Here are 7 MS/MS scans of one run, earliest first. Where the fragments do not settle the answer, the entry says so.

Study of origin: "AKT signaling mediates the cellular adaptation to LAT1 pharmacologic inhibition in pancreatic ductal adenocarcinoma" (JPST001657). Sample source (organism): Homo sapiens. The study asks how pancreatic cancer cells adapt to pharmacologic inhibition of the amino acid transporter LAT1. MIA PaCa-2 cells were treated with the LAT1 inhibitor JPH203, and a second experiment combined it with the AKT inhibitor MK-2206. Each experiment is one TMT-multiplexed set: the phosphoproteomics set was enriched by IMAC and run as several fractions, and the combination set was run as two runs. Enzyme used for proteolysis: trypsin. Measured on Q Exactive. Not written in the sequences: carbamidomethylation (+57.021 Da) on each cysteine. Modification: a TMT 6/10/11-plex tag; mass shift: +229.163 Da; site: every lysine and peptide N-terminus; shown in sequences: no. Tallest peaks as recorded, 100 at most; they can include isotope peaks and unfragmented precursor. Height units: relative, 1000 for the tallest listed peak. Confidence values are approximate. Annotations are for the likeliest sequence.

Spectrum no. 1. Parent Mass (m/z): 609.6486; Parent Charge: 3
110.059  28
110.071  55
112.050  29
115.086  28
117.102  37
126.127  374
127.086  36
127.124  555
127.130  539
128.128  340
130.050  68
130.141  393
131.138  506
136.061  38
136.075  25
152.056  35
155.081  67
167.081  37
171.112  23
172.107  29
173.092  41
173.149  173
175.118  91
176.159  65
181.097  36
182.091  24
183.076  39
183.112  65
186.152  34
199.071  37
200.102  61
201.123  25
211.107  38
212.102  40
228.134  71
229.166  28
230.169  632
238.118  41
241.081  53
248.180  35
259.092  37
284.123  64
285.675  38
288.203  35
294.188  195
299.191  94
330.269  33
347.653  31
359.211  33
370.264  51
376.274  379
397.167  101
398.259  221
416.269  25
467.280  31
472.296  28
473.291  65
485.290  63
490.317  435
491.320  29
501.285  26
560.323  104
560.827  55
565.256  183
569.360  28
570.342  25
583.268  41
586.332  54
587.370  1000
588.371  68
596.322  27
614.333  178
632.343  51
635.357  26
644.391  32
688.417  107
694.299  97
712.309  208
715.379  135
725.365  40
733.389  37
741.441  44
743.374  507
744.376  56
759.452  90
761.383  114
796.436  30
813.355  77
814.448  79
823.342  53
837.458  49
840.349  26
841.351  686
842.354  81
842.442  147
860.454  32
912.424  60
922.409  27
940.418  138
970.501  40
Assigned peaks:
* 376.274 = y1
* 490.317 = y2
* 587.370 = y3
* 294.188 = y3++
* 688.417 = y4
* 759.452 = y5
* 397.167 = b1
* 583.268 = b3
* 712.309 = b4
* 841.351 = b5
* 940.418 = b6
* 473.291 = y2-NH3
* 569.360 = y3-H2O
* 570.342 = y3-NH3
* 285.675 = y3-NH3++
* 741.441 = y5-H2O
* 398.259 = b2-H3PO4
* 485.290 = b3-H3PO4
* 565.256 = b3-H2O
* 614.333 = b4-H3PO4
* 694.299 = b4-H2O
* 743.374 = b5-H3PO4
* 823.342 = b5-H2O
* 842.442 = b6-H3PO4
* 922.409 = b6-H2O
* 970.501 = b7-H3PO4
* 813.355 = a5
* 912.424 = a6
* 155.081 = internal-AT-H2O
* 172.107 = internal-QA-CO
* 173.092 = internal-AT
* 200.102 = internal-QA
* 212.102 = internal-PN
* 228.134 = internal-VQ
* 241.081 = internal-EE-H2O
* 259.092 = internal-EE
* 230.169 = whole tag
* 126.127 = reporter
* 127.124 = reporter
* 127.130 = reporter
* 128.128 = reporter
* 130.141 = reporter
* 131.138 = reporter
* 491.320 = y2 isotope
* 588.371 = y3 isotope
* 744.376 = b5-H3PO4 isotope
* 842.354 = b5 isotope
Top candidate: S(ph)VSEEVQATPNK
Estimated probability: 0.99
Calculated monoisotopic mass: 1825.9229 Da

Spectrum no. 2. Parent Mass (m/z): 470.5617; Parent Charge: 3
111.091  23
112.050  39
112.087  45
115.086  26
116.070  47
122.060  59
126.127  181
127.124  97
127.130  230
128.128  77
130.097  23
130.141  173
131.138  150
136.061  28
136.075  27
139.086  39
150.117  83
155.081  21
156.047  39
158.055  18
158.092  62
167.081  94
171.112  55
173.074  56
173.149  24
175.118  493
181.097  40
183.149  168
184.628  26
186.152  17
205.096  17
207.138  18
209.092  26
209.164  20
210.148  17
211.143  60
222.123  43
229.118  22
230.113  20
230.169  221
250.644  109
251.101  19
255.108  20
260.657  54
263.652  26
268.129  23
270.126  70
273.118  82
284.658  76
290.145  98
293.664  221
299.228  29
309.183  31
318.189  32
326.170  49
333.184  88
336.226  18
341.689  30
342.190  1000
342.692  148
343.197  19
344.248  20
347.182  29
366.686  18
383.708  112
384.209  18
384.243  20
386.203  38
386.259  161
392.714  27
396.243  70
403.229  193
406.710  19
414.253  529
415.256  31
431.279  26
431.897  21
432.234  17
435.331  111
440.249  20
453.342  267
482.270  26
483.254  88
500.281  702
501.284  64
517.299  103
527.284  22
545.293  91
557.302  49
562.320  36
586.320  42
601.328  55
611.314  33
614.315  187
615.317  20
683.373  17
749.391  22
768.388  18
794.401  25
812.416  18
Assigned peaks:
* 175.118 = y1
* 290.145 = y2
* 403.229 = y3
* 500.281 = y4
* 250.644 = y4++
* 601.328 = y5
* 414.253 = b2
* 545.293 = b3
* 158.092 = y1-NH3
* 273.118 = y2-NH3
* 386.203 = y3-NH3
* 482.270 = y4-H2O
* 483.254 = y4-NH3
* 396.243 = b2-H2O
* 527.284 = b3-H2O
* 614.315 = b4-H3PO4
* 812.416 = b6-H3PO4
* 299.228 = a1
* 386.259 = a2
* 517.299 = a3
* 183.149 = internal-PL-CO
* 211.143 = internal-PL
* 229.118 = internal-LD
* 326.170 = internal-PLD
* 112.087 = Imm-R-NH3
* 230.169 = whole tag
* 126.127 = reporter
* 127.124 = reporter
* 127.130 = reporter
* 128.128 = reporter
* 130.141 = reporter
* 131.138 = reporter
* 415.256 = b2 isotope
* 501.284 = y4 isotope
* 615.317 = b4-H3PO4 isotope
Top candidate: PSMS(ph)PTPLDR
Estimated probability: 0.95
Calculated monoisotopic mass: 1408.6625 Da

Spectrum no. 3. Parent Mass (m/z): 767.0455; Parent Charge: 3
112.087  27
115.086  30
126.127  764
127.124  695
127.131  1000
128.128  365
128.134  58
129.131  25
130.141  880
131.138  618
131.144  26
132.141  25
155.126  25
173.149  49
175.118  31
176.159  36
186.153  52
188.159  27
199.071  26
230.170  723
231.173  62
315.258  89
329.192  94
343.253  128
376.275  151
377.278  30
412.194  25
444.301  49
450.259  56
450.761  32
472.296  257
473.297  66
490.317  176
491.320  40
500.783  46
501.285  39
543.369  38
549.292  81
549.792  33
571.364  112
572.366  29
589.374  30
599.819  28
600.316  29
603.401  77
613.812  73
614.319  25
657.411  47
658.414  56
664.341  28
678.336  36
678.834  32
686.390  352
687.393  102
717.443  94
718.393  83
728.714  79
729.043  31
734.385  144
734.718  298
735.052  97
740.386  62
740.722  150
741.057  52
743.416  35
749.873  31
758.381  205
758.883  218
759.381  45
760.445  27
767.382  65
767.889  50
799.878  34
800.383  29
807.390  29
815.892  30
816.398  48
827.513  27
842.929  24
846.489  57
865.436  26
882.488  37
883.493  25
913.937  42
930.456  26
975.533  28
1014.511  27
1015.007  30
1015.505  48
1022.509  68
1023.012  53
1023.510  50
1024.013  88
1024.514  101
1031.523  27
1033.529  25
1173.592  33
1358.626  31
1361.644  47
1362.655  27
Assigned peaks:
* 376.275 = y1
* 490.317 = y2
* 603.401 = y3
* 717.443 = y4
* 846.489 = y5
* 975.533 = y6
* 343.253 = b1
* 472.296 = b2
* 571.364 = b3
* 686.390 = b4
* 743.416 = b5
* 450.259 = b6++
* 1173.592 = y8-H3PO4
* 758.381 = y11-H3PO4++
* 815.892 = y12-H3PO4++
* 865.436 = y13-H3PO4++
* 882.488 = b6-NH3
* 549.292 = b8-H3PO4++
* 613.812 = b9-H3PO4++
* 678.336 = b10-H3PO4++
* 799.878 = b12-H3PO4++
* 315.258 = a1
* 444.301 = a2
* 543.369 = a3
* 734.385 = prec-H3PO4+++
* 112.087 = Imm-R-NH3
* 230.170 = whole tag
* 126.127 = reporter
* 127.124 = reporter
* 127.131 = reporter
* 128.128 = reporter
* 128.134 = reporter
* 129.131 = reporter
* 130.141 = reporter
* 131.138 = reporter
* 131.144 = reporter
* 132.141 = reporter isotope
* 231.173 = whole tag isotope
* 377.278 = y1 isotope
* 450.761 = b6++ isotope
* 473.297 = b2 isotope
* 491.320 = y2 isotope
* 549.792 = b8-H3PO4++ isotope
* 572.366 = b3 isotope
* 614.319 = b9-H3PO4++ isotope
* 678.834 = b10-H3PO4++ isotope
* 687.393 = b4 isotope
* 734.718 = prec-H3PO4+++ isotope
* 735.052 = prec-H3PO4+++ 2nd isotope
* 758.883 = y11-H3PO4++ isotope
* 759.381 = y11-H3PO4++ 2nd isotope
* 800.383 = b12-H3PO4++ isotope
* 816.398 = y12-H3PO4++ isotope
* 883.493 = b6-NH3 isotope
Top candidate: LEVN(deam)GRES(ph)EEENLNK
Estimated probability: 0.90
Calculated monoisotopic mass: 2298.1146 Da

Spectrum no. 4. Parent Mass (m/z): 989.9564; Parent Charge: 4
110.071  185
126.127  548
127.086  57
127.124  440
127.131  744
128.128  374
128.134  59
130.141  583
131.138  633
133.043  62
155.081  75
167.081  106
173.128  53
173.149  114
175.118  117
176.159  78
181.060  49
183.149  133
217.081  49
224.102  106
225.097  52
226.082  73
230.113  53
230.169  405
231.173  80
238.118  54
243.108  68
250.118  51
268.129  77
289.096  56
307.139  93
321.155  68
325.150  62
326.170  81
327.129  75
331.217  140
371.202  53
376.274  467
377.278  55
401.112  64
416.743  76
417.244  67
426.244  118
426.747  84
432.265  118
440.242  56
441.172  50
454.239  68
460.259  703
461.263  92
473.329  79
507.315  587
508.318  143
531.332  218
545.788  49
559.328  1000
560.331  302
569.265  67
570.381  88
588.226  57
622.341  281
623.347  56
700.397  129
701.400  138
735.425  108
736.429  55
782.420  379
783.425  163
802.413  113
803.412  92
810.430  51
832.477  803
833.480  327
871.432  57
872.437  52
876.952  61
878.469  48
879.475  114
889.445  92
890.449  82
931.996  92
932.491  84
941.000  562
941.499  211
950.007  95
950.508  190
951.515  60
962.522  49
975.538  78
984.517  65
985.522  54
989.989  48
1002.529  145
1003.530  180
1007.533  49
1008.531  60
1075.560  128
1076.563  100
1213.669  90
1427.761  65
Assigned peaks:
* 376.274 = y1
* 507.315 = y2
* 622.341 = y3
* 735.425 = y4
* 832.477 = y5
* 416.743 = y5++
* 1075.560 = y7
* 331.217 = b1
* 460.259 = b2
* 559.328 = b3
* 782.420 = b6-H3PO4
* 879.475 = b7-H3PO4
* 950.508 = b8-H3PO4
* 1007.533 = b9-H3PO4
* 432.265 = a2
* 531.332 = a3
* 127.086 = internal-PG-CO
* 155.081 = internal-PG
* 217.081 = internal-DT
* 230.113 = internal-TQ
* 243.108 = internal-QN
* 289.096 = internal-CQ
* 326.170 = internal-EVP
* 133.043 = Imm-C(cam)
* 230.169 = whole tag
* 126.127 = reporter
* 127.124 = reporter
* 127.131 = reporter
* 128.128 = reporter
* 128.134 = reporter
* 130.141 = reporter
* 131.138 = reporter
* 231.173 = whole tag isotope
* 377.278 = y1 isotope
* 417.244 = y5++ isotope
* 461.263 = b2 isotope
* 508.318 = y2 isotope
* 560.331 = b3 isotope
* 623.347 = y3 isotope
* 736.429 = y4 isotope
* 783.425 = b6-H3PO4 isotope
* 833.480 = y5 isotope
* 951.515 = b8-H3PO4 isotope
* 1008.531 = b9-H3PO4 isotope
* 1076.563 = y7 isotope
Top candidate: TEVPGS(ph)PAGTEGNCQEATGPSTVDTQNEPLDMK selected as M+1
Estimated probability: 0.70
Other candidates: TEVPGS(ph)PAGTEGNCQEATGPSTVDTQ(deam)NEPLDMK, probability 0.10
Deamidation and a 13C precursor both add about 1 Da.

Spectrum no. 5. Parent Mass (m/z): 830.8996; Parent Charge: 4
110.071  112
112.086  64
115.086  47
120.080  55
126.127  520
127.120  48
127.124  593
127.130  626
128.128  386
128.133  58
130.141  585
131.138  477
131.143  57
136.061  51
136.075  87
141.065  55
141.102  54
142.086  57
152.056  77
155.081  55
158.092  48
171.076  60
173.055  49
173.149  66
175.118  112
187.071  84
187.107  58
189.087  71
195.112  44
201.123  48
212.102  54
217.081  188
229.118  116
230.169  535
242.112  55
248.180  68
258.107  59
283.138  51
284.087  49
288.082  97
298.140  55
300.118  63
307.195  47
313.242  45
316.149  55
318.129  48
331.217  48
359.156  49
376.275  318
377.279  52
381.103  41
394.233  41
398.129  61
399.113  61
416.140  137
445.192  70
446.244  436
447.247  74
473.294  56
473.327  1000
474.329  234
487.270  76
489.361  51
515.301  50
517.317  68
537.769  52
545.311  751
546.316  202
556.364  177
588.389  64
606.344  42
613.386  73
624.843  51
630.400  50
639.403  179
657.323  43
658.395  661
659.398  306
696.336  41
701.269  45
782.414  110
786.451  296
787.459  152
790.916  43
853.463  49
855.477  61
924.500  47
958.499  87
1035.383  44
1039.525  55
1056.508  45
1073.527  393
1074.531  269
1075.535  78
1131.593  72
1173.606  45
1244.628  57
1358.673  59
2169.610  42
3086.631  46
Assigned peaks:
* 376.275 = y1
* 473.327 = y2
* 331.217 = b1
* 446.244 = b2
* 545.311 = b3
* 658.395 = b4
* 786.451 = b5
* 958.499 = b7
* 1073.527 = b8
* 556.364 = y3-H3PO4
* 1056.508 = b8-NH3
* 517.317 = a3
* 630.400 = a4
* 171.076 = internal-TS-H2O
* 173.055 = internal-GD
* 187.071 = internal-AD
* 187.107 = internal-VS
* 189.087 = internal-TS
* 201.123 = internal-EV-CO
* 217.081 = internal-SE
* 229.118 = internal-EV
* 258.107 = internal-ADA
* 288.082 = internal-GDD
* 298.140 = internal-SEV-H2O
* 300.118 = internal-TSE-H2O
* 316.149 = internal-SEV
* 318.129 = internal-TSE
* 359.156 = internal-ADAT
* 416.140 = internal-QGDD
* 445.192 = internal-SEVE
* 230.169 = whole tag
* 126.127 = reporter
* 127.120 = reporter
* 127.124 = reporter
* 127.130 = reporter
* 128.128 = reporter
* 128.133 = reporter
* 130.141 = reporter
* 131.138 = reporter
* 131.143 = reporter
* 377.279 = y1 isotope
* 447.247 = b2 isotope
* 474.329 = y2 isotope
* 546.316 = b3 isotope
* 659.398 = b4 isotope
* 787.459 = b5 isotope
* 1074.531 = b8 isotope
* 1075.535 = b8 2nd isotope
Top candidate: TDVIQGDDVADATSEVEVSSTSETT(ph)PK selected as M+1
Estimated probability: 0.70

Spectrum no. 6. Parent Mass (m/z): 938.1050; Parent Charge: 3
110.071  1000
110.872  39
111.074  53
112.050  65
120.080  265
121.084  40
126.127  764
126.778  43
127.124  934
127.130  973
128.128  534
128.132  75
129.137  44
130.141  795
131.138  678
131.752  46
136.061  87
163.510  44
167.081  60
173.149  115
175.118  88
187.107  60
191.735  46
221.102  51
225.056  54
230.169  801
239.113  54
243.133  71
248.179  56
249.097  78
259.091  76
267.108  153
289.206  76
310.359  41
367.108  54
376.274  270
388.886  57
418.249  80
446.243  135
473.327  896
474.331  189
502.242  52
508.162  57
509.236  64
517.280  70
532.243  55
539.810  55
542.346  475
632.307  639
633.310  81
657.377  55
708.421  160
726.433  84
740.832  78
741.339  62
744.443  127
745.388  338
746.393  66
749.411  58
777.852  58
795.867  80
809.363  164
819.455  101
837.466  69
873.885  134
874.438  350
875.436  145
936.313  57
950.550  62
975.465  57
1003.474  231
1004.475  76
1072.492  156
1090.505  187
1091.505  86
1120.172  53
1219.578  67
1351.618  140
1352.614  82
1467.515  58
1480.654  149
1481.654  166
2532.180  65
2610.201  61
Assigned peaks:
* 376.274 = y1
* 473.327 = y2
* 446.243 = b2
* 517.280 = b3
* 632.307 = b4
* 745.388 = b5
* 874.438 = b6
* 1003.474 = b7
* 1090.505 = b8
* 1351.618 = b10
* 1480.654 = b11
* 809.363 = b12++
* 873.885 = b13++
* 542.346 = y3-H3PO4
* 726.433 = y5-H3PO4
* 1072.492 = b8-H2O
* 289.206 = a1
* 418.249 = a2
* 239.113 = internal-EH-CO
* 243.133 = internal-LE
* 249.097 = internal-EH-H2O
* 259.091 = internal-EE
* 267.108 = internal-EH
* 509.236 = internal-EHEL
* 110.071 = Imm-H
* 120.080 = Imm-F
* 230.169 = whole tag
* 126.127 = reporter
* 127.124 = reporter
* 127.130 = reporter
* 128.128 = reporter
* 128.132 = reporter
* 129.137 = reporter
* 130.141 = reporter
* 131.138 = reporter
* 111.074 = Imm-H isotope
* 121.084 = Imm-F isotope
* 474.331 = y2 isotope
* 633.310 = b4 isotope
* 746.393 = b5 isotope
* 875.436 = b6 isotope
* 1004.475 = b7 isotope
* 1091.505 = b8 isotope
* 1352.614 = b10 isotope
* 1481.654 = b11 isotope
Top candidate: SEADLEESFNEHELEPSS(ph)PK
Estimated probability: 0.95
Calculated monoisotopic mass: 2811.2894 Da

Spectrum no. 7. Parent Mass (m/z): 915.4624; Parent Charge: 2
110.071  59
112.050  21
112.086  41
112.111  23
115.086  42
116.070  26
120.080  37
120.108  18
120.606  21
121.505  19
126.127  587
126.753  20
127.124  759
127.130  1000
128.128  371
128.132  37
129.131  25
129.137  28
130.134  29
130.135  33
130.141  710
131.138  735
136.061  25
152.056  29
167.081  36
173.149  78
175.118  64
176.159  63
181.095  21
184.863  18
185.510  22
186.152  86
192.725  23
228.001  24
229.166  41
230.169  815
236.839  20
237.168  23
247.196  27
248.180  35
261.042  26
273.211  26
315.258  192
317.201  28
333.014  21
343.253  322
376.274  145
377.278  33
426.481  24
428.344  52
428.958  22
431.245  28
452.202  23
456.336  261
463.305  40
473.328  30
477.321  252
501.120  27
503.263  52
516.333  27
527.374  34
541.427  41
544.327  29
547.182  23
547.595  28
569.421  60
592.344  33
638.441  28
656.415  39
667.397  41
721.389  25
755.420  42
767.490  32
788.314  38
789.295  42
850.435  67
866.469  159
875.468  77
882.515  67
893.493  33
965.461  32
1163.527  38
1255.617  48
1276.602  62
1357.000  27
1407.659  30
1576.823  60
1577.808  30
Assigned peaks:
* 376.274 = y1
* 477.321 = y2
* 592.344 = y3
* 721.389 = y4
* 850.435 = y5
* 965.461 = y6
* 343.253 = b1
* 456.336 = b2
* 569.421 = b3
* 1163.527 = y8-H3PO4
* 1276.602 = y9-H3PO4
* 638.441 = b4-H3PO4
* 767.490 = b5-H3PO4
* 882.515 = b6-H3PO4
* 1255.617 = b9-H3PO4
* 315.258 = a1
* 428.344 = a2
* 541.427 = a3
* 866.469 = prec-H3PO4++
* 230.169 = whole tag
* 126.127 = reporter
* 127.124 = reporter
* 127.130 = reporter
* 128.128 = reporter
* 128.132 = reporter
* 129.131 = reporter
* 129.137 = reporter
* 130.134 = reporter
* 130.135 = reporter
* 130.141 = reporter
* 131.138 = reporter
* 377.278 = y1 isotope
Top candidate: LLLS(ph)EDEEDTK
Estimated probability: 0.99
Calculated monoisotopic mass: 1828.9113 Da